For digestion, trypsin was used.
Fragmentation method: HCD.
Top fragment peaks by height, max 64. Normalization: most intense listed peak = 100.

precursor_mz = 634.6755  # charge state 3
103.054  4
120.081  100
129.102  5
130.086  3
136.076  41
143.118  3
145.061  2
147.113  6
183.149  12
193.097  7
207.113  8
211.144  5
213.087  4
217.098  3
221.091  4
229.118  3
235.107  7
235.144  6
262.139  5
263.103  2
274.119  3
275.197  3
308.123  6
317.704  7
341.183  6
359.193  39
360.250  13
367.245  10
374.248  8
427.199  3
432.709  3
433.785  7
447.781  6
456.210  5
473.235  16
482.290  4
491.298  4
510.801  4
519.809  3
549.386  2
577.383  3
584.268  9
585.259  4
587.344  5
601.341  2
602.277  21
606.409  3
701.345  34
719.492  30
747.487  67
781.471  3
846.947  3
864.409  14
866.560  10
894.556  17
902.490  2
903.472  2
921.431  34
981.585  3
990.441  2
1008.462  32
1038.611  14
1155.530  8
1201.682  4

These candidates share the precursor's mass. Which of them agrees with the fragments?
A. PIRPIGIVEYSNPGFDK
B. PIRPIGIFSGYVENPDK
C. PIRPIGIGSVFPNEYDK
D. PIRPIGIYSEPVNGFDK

B, i.e. PIRPIGIFSGYVENPDK.

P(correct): 0.99
What each peak is: 120.081 = F immonium, 129.102 = y1-H2O, 130.086 = y1-NH3, 136.076 = Y immonium, 145.061 = internal SG, 147.113 = y1, 183.149 = a2, 193.097 = internal GY-CO, 207.113 = internal FS-CO, 211.144 = b2, 213.087 = internal PD, 217.098 = internal FS-H2O, 221.091 = internal GY, 229.118 = internal VE, 235.107 = internal FS, 262.139 = y2, 308.123 = internal SGY, 317.704 = b6 2+, 341.183 = y3-H2O, 359.193 = y3, 367.245 = b3, 374.248 = b7 2+, 432.709 = y7 2+, 447.781 = b8 2+, 456.210 = y4-NH3, 473.235 = y4, 482.290 = b9-H2O 2+, 491.298 = b9 2+, 510.801 = b10-H2O 2+, 519.809 = b10 2+, 549.386 = a5, 577.383 = b5, 584.268 = y5-H2O, 601.341 = b11 2+, 602.277 = y5, 701.345 = y6, 719.492 = a7, 747.487 = b7, 864.409 = y7, 866.560 = a8, 894.556 = b8, 921.431 = y8, 981.585 = b9, 1008.462 = y9, 1038.611 = b10, 1155.530 = y10, 1201.682 = b11